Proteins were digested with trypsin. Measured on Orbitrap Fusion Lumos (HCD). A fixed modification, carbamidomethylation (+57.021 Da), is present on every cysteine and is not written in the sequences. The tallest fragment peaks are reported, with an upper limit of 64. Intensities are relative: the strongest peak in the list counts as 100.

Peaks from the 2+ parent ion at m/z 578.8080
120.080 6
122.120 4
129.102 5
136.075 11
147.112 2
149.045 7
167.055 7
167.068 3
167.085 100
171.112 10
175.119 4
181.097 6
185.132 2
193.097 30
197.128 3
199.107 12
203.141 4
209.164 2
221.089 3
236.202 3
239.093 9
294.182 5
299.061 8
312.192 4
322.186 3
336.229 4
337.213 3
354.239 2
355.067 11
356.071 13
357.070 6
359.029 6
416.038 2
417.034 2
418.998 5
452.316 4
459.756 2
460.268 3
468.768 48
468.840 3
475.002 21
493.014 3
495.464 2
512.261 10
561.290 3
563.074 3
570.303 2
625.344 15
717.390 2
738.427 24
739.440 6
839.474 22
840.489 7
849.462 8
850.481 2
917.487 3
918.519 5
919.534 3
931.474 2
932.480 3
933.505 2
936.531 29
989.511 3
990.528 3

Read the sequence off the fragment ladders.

With a charge of 2+, the precursor at m/z 578.8080 amounts to 1155.601 Da as a neutral molecule.

The y-ion series, read from the C-terminus, with a start of 19.018 (water plus a proton):
y1 175.119: +156.101 = R
y2 322.186: +147.067 = F
y3 512.261: +190.075 = W(+3.99)
y4 625.344: +113.083 = L/I
y5 738.427: +113.083 = L/I
y6 839.474: +101.047 = T
y7 936.531: +97.057 = P
Last y ion to whole peptide (MH+): 220.08 = a gap consistent with G + Y

Together the steps give (220.08 Da)PTLLW[+3.9949]FR, with each open stretch written as its mass. Mass does not tell L from I, so L stands for either.

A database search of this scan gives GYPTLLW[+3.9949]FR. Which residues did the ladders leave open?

- GY: calculated 220.085, observed 220.08
Total: 1155.608 Da calculated, 1155.601 Da from the precursor.

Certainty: 0.90
Assigned peaks:
- immonium F, 120.08
- immonium Y, 136.08
- y1, 175.12
- a2, 193.10
- b2, 221.09
- int(PTL-H2O), 294.18
- int(PTL), 312.19
- y2, 322.19
- y7^2, 468.77
- y3, 512.26
- prec-NH3^2, 570.30
- y4, 625.34
- y5, 738.43
- y6, 839.47
- y7-H2O, 918.52
- y7, 936.53